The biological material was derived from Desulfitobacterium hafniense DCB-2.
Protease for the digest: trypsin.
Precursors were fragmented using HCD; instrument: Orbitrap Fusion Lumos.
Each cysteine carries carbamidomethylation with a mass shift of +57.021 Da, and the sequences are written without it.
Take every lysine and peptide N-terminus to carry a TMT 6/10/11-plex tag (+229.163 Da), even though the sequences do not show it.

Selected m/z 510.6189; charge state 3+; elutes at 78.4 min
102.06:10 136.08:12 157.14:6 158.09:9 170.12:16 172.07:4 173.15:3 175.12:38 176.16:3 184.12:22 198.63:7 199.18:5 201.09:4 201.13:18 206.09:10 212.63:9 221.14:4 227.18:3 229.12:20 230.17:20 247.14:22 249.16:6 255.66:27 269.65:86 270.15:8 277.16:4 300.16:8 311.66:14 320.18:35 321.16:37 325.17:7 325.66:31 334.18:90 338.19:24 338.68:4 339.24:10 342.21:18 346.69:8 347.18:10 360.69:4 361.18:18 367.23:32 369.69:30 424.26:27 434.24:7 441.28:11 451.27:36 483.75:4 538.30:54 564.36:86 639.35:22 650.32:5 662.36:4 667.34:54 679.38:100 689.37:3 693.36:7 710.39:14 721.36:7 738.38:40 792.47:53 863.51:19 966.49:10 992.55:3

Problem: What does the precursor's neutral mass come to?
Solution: Using (m/z − 1.00728) × 3, the mass is 1528.835 Da.

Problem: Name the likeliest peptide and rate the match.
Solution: {"HGNEALDLIYR": "99%"}

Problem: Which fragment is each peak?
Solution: 175.12 y1; 338.19 y2; 451.27 y3; 564.36 y4; 679.38 y5; 792.47 y6; 863.51 y7; 992.55 y8; 367.23 b1; 184.12 b1++; 424.26 b2; 212.63 b2++; 538.30 b3; 269.65 b3++; 667.34 b4; 334.18 b4++; 738.38 b5; 369.69 b5++; 966.49 b7; 483.75 b7++; 158.09 y1-NH3; 320.18 y2-H2O; 321.16 y2-NH3; 434.24 y3-NH3; 662.36 y5-NH3; 650.32 b4-NH3; 325.17 b4-H2O++; 325.66 b4-NH3++; 721.36 b5-NH3; 360.69 b5-H2O++; 361.18 b5-NH3++; 339.24 a1; 639.35 a4; 710.39 a5; 172.07 GN internal; 199.18 LI-CO internal; 201.09 EA internal; 201.13 LD-CO internal; 227.18 LI internal; 229.12 LD internal; 249.16 IY-CO internal; 277.16 IY internal; 300.16 ALD internal; 342.21 LDL internal; 102.06 E immonium; 136.08 Y immonium; 230.17 whole tag

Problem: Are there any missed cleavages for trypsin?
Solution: No, none.